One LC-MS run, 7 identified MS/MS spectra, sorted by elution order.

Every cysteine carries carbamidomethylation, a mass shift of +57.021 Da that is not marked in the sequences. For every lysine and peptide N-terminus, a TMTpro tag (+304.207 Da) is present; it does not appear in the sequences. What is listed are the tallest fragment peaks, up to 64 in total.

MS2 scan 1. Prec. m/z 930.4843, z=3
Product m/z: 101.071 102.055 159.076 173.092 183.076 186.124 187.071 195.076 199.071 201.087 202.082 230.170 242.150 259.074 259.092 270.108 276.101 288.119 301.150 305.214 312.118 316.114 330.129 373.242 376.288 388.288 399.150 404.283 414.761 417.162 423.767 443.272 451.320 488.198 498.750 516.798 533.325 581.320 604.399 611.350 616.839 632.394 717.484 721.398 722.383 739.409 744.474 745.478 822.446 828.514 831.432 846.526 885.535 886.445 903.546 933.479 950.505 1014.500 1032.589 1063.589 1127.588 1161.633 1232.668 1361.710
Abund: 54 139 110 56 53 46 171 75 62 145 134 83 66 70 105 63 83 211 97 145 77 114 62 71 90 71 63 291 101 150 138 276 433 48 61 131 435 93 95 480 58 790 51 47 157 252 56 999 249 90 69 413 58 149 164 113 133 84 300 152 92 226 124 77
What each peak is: {"101.07": "immonium Q", "102.06": "immonium E", "159.08": "internal TG", "173.09": "internal EA-28", "183.08": "internal EA-18", "187.07": "internal GE", "201.09": "internal EA", "202.08": "internal SN", "242.15": "internal LQ", "259.09": "internal EE", "270.11": "internal TGE-18", "276.10": "internal QM(ox)", "288.12": "internal TGE", "301.15": "internal SNV", "305.21": "cleaved tag", "312.12": "internal EEA-18", "316.11": "internal GEE", "330.13": "internal EEA", "376.29": "a1", "404.28": "b1", "417.16": "internal TGEE", "451.32": "y1", "533.33": "b2", "604.40": "a3", "611.35": "y2", "632.39": "b3", "717.48": "a4", "721.40": "y3-18", "722.38": "y3-17", "739.41": "y3", "745.48": "b4", "822.45": "y4-64", "828.51": "b5-18", "846.53": "b5", "885.54": "b6-18", "886.45": "y4", "903.55": "b6", "950.51": "y5-64", "1014.50": "y5", "1032.59": "b7", "1063.59": "y6-64", "1127.59": "y6", "1161.63": "b8", "1232.67": "b9", "1361.71": "b10"}
Proposed peptide: VEVITGEEAESNVLQM(ox)QCK at M+1
Certainty: 99%
PTMs: oxidation on M16
Formula: C105[13C]14H200N26[15N]4O41S2
Matched intensity: 83%
Backbone bonds with an ion: 16 of 18

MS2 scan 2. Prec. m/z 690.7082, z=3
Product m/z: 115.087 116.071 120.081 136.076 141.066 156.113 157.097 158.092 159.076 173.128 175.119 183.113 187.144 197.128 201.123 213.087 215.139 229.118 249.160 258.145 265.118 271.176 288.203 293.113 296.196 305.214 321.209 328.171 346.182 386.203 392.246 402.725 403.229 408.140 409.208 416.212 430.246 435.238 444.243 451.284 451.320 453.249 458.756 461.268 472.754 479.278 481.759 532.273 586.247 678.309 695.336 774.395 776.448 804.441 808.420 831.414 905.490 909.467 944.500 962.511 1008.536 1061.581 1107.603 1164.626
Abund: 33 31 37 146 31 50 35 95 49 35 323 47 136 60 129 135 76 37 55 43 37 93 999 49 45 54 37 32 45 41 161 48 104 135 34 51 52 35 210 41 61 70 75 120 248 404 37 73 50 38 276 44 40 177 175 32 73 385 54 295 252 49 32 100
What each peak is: {"136.08": "immonium Y", "141.07": "internal TG-18", "157.10": "internal GV", "158.09": "y1-17", "159.08": "internal TG", "173.13": "internal VT-28", "175.12": "y1", "183.11": "internal VT-18", "187.14": "internal LT-28", "197.13": "internal LT-18", "201.12": "internal VT", "213.09": "internal PD", "215.14": "internal LT", "229.12": "internal DL", "258.15": "internal TGV", "265.12": "internal YE-28", "271.18": "y2-17", "288.20": "y2", "293.11": "internal YE", "305.21": "cleaved tag", "386.20": "y3-17", "392.25": "b1", "403.23": "y3", "408.14": "internal YED", "451.28": "a2", "461.27": "b2-18", "479.28": "b2", "532.27": "y4", "678.31": "y5-17", "695.34": "y5", "776.45": "a5", "804.44": "b5", "808.42": "y6", "905.49": "b6", "909.47": "y7", "944.50": "b7-18", "962.51": "b7", "1008.54": "y8", "1061.58": "b8", "1107.60": "y9", "1164.63": "y10"}
Proposed peptide: SSPDLTGVVTIYEDLR at M+1
Certainty: 99%
PTMs: only the fixed ones
Formula: C85[13C]7H150N20[15N]2O31
Matched intensity: 80%
Backbone bonds with an ion: 13 of 15

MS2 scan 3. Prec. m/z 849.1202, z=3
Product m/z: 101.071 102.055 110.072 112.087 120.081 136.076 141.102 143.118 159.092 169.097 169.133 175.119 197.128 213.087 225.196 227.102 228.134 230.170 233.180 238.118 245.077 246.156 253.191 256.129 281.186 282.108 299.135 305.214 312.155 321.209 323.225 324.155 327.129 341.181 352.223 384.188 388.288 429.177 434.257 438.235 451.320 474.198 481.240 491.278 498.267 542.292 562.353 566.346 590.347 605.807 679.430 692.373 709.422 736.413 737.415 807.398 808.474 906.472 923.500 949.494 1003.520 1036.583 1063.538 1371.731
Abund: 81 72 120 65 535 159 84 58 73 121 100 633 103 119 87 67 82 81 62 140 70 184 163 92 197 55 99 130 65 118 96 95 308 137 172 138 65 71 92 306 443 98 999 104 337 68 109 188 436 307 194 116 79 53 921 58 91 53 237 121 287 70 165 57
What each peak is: {"101.07": "immonium Q", "102.06": "immonium E", "120.08": "immonium F", "305.21": "cleaved tag", "327.13": "internal PDN", "434.26": "b1", "451.32": "y1", "474.20": "internal FPDN", "491.28": "b2", "562.35": "a3", "566.35": "y2", "590.35": "b3", "679.43": "y3", "709.42": "a4", "737.42": "b4", "808.47": "y4", "906.47": "y5-17", "923.50": "y5", "949.49": "b6", "1036.58": "y6", "1063.54": "b7"}
Proposed peptide: EGVFPDNFAVQIN(deam)ELDK at M+1
Certainty: 90%
PTMs: deamidation on N13
Formula: C103[13C]14H180N22[15N]4O36
Matched intensity: 41%
Backbone bonds with an ion: 12 of 16

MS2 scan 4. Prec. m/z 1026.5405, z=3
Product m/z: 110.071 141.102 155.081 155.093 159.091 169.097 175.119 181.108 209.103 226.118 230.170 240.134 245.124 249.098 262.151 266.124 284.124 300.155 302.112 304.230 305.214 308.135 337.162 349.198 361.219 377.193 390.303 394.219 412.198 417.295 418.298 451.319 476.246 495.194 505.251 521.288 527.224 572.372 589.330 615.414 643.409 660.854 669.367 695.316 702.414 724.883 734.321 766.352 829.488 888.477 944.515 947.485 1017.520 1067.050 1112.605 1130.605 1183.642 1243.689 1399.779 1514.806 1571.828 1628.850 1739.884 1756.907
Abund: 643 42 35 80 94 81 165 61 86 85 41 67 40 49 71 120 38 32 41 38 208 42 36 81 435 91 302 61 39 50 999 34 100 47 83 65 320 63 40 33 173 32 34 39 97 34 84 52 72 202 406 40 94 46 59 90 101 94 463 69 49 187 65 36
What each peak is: {"110.07": "immonium H", "141.10": "internal PA-28", "155.08": "internal PG", "159.09": "immonium W", "169.10": "internal PA", "175.12": "y1", "181.11": "internal AH-28", "209.10": "internal AH", "226.12": "internal PGA", "240.13": "internal PAA", "245.12": "y2-17", "262.15": "y2", "266.12": "internal HQ", "284.12": "internal DPA", "300.16": "internal LEG", "302.11": "internal WD", "305.21": "cleaved tag", "337.16": "internal AHQ", "361.22": "y3", "377.19": "internal PAAH", "390.30": "a1", "412.20": "internal PGAW", "418.30": "b1", "476.25": "y4", "505.25": "internal PAAHQ", "527.22": "internal PGAWD", "572.37": "b3", "589.33": "y5", "615.41": "a4", "643.41": "b4", "660.85": "b10^2", "702.41": "y6", "724.88": "b11^2", "829.49": "b5", "888.48": "y8", "944.52": "b6", "947.49": "y18^2", "1017.52": "y9", "1067.05": "y21^2", "1112.61": "b8", "1130.61": "y10", "1183.64": "b9", "1243.69": "y11", "1399.78": "y13", "1514.81": "y14", "1571.83": "y15", "1628.85": "y16", "1739.88": "y17-17", "1756.91": "y17"}
Proposed peptide: LPGAWDPAAHQGGN(deam)GVLLEGELIDVSR at M+1
Certainty: 90%
PTMs: deamidation on N14
Formula: C130[13C]7H215N35[15N]2O43
Matched intensity: 90%
Backbone bonds with an ion: 22 of 26

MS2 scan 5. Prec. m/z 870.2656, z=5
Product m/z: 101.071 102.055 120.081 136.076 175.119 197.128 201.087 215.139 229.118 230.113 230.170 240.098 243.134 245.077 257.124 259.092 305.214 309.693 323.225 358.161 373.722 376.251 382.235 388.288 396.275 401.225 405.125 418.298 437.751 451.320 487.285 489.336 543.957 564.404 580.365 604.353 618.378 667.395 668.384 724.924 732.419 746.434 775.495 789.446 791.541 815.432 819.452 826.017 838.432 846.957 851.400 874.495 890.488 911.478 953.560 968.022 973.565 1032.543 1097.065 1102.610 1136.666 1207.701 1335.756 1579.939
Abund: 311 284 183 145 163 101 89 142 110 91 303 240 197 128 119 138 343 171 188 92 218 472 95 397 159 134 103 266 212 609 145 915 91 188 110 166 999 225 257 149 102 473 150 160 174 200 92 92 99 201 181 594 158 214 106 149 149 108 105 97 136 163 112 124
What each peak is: {"101.07": "immonium Q", "102.06": "immonium E", "175.12": "y1", "215.14": "internal LE-28", "229.12": "internal VE", "230.11": "internal TQ", "243.13": "internal LE", "245.08": "internal ED", "257.12": "internal QQ", "259.09": "internal EE", "305.21": "cleaved tag", "358.16": "internal VEE", "376.25": "b1", "396.28": "y4^2", "489.34": "b2", "604.35": "y8^2", "618.38": "b3", "668.38": "y9^2", "724.92": "y10^2", "746.43": "b4", "775.50": "internal KTQL", "789.45": "y11^2", "791.54": "y4", "838.43": "internal EEM(ox)K", "846.96": "y12^2", "874.50": "b5", "911.48": "y13^2", "968.02": "y14^2", "973.57": "b6", "1032.54": "y15^2", "1097.07": "y16^2", "1102.61": "b7", "1136.67": "y7", "1207.70": "y8", "1335.76": "y9"}
Proposed peptide: ALEQQVEEM(ox)KTQLEELEDELQATEDAKLR at M+2
Certainty: 99%
PTMs: oxidation on M9
Formula: C167[13C]21H313N41[15N]6O66S
Matched intensity: 61%
Backbone bonds with an ion: 19 of 28

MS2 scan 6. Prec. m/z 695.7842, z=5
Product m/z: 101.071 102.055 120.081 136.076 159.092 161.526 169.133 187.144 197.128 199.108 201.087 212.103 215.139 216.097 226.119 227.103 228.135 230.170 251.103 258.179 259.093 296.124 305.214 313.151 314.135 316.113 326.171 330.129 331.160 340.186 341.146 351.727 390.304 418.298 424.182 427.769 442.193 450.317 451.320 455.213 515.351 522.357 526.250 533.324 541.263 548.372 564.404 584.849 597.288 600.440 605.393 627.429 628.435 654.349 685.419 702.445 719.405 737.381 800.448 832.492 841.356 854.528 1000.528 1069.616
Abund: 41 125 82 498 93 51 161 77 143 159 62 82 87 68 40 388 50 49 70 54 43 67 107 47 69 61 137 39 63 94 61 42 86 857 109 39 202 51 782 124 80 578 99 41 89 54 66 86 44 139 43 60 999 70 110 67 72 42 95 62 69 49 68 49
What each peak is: {"101.07": "immonium Q", "102.06": "immonium E", "136.08": "immonium Y", "169.13": "internal PV-28", "187.14": "internal IT-28", "197.13": "internal PV", "199.11": "internal PE-28", "201.09": "internal EA", "212.10": "internal NP", "215.14": "internal IT", "216.10": "internal SQ", "227.10": "internal PE", "228.14": "internal QV", "259.09": "internal EE", "296.12": "internal PES-18", "305.21": "cleaved tag", "314.14": "internal PES", "316.11": "internal AED", "326.17": "internal PVE", "330.13": "internal EEA", "340.19": "internal IPE", "341.15": "internal NPE", "390.30": "a1", "418.30": "b1", "442.19": "internal PESQ", "451.32": "y1", "455.21": "internal PVEE", "515.35": "b2", "522.36": "y2", "526.25": "internal PVEEA", "541.26": "internal PESQV", "597.29": "internal PVEEAA", "600.44": "a3", "628.44": "b3", "654.35": "internal PESQVI", "685.42": "y3", "800.45": "y4", "854.53": "b5", "1000.53": "y6", "1069.62": "b7"}
Proposed peptide: LPIPESQVITINPELPVEEAAEDYAK at M+1
Certainty: 90%
PTMs: only the fixed ones
Formula: C145[13C]14H255N31[15N]4O50
Matched intensity: 83%
Backbone bonds with an ion: 10 of 25

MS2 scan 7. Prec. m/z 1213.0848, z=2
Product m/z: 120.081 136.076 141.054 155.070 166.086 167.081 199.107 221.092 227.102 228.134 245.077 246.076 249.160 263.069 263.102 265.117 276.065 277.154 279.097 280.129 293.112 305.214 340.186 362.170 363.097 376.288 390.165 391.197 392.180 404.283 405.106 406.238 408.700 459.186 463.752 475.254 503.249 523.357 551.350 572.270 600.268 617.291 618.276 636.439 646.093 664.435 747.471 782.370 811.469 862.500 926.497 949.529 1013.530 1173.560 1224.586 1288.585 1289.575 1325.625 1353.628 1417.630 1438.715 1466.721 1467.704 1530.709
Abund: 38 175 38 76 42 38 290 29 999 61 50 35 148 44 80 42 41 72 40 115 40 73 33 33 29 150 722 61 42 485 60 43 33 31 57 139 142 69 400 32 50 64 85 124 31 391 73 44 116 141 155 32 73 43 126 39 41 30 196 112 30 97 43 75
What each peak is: {"120.08": "immonium F", "136.08": "immonium Y", "166.09": "y1", "263.10": "y2-17", "280.13": "y2", "305.21": "cleaved tag", "340.19": "internal IPE", "363.10": "internal DSC", "376.29": "a1", "390.17": "internal PEY", "391.20": "internal YLN", "404.28": "b1", "405.11": "internal CDE", "503.25": "internal IPEY", "523.36": "a2", "551.35": "b2", "617.29": "internal PEYLN", "636.44": "a3", "664.44": "b3", "747.47": "b4-64", "782.37": "y6", "811.47": "b4", "862.50": "b5-64", "926.50": "b5", "949.53": "b6-64", "1013.53": "b6", "1173.56": "b7", "1224.59": "b8-64", "1288.59": "b8", "1353.63": "b9-64", "1417.63": "b9", "1466.72": "b10-64", "1530.71": "b10"}
Proposed peptide: VFIM(ox)DSCDELIPEYLNF
Certainty: 99%
PTMs: oxidation on M4
Formula: C104[13C]7H166N20[15N]2O34S2
Error: -0.1 ppm
Matched intensity: 62%
Backbone bonds with an ion: 13 of 16

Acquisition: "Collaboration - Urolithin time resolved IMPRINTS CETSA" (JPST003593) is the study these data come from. In terms of species, the sample is from Homo sapiens. Recorded for this sample: strain: HEK293; material: cells; fraction: 8. Peptides were generated by digestion with trypsin. The instrument in this experiment was Q Exactive; ions were fragmented by HCD.